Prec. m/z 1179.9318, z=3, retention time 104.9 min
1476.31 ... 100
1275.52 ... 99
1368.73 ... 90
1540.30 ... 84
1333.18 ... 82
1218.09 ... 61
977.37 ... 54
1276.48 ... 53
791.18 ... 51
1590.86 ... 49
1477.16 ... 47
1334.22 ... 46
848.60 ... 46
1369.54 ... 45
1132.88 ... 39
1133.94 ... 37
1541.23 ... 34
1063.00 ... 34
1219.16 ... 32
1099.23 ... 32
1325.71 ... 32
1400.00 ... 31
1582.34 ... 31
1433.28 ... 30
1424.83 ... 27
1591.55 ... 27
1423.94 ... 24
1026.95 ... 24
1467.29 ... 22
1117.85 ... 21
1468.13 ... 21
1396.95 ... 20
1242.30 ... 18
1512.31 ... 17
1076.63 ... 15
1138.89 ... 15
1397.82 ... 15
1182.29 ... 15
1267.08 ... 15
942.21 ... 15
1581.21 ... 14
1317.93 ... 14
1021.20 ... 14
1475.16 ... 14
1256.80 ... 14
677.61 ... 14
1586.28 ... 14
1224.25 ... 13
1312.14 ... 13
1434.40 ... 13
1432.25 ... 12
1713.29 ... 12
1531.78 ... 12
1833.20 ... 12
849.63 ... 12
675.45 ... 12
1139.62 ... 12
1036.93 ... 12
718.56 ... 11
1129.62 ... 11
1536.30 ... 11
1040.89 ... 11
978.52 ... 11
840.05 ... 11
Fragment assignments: 942.21 -> y17²⁺, 977.37 -> y18²⁺, 1076.63 -> y20²⁺, 1132.88 -> y21²⁺, 1218.09 -> y23²⁺, 1275.52 -> y24²⁺, 1333.18 -> y25²⁺, 1432.25 -> y27²⁺, 675.45 -> b7, 1026.95 -> y19²⁺ or y30³⁺, 1581.21 -> b31-H2O²⁺ or y31-H2O²⁺
Interpretation: NMITGASQADNAVLVVAADDGVAPQ(+0.98)TREHVFLAR
Confidence in the match: favoured
Observed mass: 3536.774 Da

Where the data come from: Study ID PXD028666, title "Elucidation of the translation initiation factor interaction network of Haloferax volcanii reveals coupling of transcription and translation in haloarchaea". The origin of the sample is Haloferax volcanii. Digest: trypsin. The measurements used LTQ Orbitrap Velos as the mass spectrometer and CID for fragmentation. The fragment scans are low resolution (about ±0.5 m/z).